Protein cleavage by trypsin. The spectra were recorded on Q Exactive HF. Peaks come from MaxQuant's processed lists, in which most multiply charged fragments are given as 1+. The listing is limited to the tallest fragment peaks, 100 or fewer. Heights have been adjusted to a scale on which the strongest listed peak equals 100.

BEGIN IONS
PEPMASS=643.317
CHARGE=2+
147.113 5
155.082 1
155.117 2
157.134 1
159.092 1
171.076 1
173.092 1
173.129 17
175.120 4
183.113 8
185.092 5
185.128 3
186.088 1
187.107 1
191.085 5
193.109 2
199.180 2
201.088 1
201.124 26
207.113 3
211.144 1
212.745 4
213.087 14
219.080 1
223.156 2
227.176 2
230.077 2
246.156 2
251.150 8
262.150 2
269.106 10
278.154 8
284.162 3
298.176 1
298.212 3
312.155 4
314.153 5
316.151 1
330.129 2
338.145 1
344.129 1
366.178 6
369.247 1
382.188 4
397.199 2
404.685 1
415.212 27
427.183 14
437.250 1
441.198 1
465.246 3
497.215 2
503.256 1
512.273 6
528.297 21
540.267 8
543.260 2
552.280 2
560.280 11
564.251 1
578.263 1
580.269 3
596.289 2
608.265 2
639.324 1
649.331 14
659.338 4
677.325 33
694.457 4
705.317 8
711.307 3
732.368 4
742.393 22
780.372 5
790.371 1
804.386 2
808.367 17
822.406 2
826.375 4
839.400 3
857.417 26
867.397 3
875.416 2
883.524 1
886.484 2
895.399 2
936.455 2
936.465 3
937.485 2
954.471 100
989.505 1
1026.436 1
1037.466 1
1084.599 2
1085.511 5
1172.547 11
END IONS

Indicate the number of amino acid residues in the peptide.
Length: 11 residues.

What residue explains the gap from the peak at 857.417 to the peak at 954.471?
The gap equals 97.054 and corresponds to proline (P), which has a residue mass of 97.053.

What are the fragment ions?
954.471 [y8] | 677.325 [internal-PDVDLH] | 415.212 [y3] | 857.417 [y7] | 201.124 [b2] | 742.393 [y6] | 528.297 [y4] | 173.129 [a2] | 427.183 [internal-PDVD] | 213.087 [internal-PD] | 1172.547 [y10] | 269.106 [internal-HM] | 183.113 [b2-18] | 278.154 [y2] | 251.150 [internal-LH] | 540.267 [internal-PDVDL] | 366.178 [internal-DLH] | 191.085 [internal-SM-28] | 314.153 [b3-18] | 147.113 [y1] | 185.092 [internal-PD-28] | 1085.511 [y9] | 312.155 [internal-PDV] | 382.188 [internal-LHM] | 465.246 [internal-VDLH] | 936.465 [y8-18] | 839.400 [y7-18] | 397.199 [y3-18] | 497.215 [internal-DLHM] | 330.129 [internal-DVD] | 543.260 [y9^2+] | 223.156 [internal-LH-28] | 219.080 [internal-SM] | 344.129 [internal-MPD] | 578.263 [y10-17^2+]

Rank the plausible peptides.
* ISMPDVDLHMK, probability 0.99

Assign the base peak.
Peak m/z 954.471 -> y8: the last 8 residues (PDVDLHMK), charge 1+.